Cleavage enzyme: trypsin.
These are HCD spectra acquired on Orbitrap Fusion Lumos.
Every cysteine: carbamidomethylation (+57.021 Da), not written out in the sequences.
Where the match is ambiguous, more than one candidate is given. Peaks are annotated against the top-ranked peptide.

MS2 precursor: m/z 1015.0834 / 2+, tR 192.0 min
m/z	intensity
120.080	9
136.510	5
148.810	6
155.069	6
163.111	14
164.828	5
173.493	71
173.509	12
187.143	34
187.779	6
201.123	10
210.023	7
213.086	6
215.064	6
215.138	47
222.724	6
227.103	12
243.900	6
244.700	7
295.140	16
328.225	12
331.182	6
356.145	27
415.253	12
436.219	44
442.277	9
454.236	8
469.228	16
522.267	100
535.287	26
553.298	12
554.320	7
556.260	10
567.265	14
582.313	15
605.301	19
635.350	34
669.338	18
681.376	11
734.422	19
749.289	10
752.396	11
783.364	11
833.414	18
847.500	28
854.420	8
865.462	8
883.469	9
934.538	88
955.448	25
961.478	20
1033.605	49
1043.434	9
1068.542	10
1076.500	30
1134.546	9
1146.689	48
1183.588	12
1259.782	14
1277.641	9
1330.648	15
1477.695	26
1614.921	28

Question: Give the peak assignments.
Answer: a2 (187.143), internal-LS (201.123), b2 (215.138), internal-PE (227.103), b3 (328.225), internal-PEE (356.145), b4 (415.253), internal-PEEI (469.228), y4 (522.267), internal-PEEIL (582.313), y5 (635.350), y6 (734.422), b7-H2O (752.396), y7 (847.500), b8-H2O (865.462), b8 (883.469), y8 (934.538), y9 (1033.605), y10 (1146.689), y11 (1259.782), y14 (1614.921)

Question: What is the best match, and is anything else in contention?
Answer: TLLSPEEILVSIVIPYSR (confidence 0.99)

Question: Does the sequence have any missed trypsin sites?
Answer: There are none.

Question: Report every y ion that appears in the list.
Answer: y4, y5, y6, y7, y8, y9, y10, y11 and y14.

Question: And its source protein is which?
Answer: Xanthine dehydrogenase/oxidase (Xdh, Q00519), residues 398 to 415.

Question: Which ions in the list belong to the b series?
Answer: b2, b3, b4 and b8.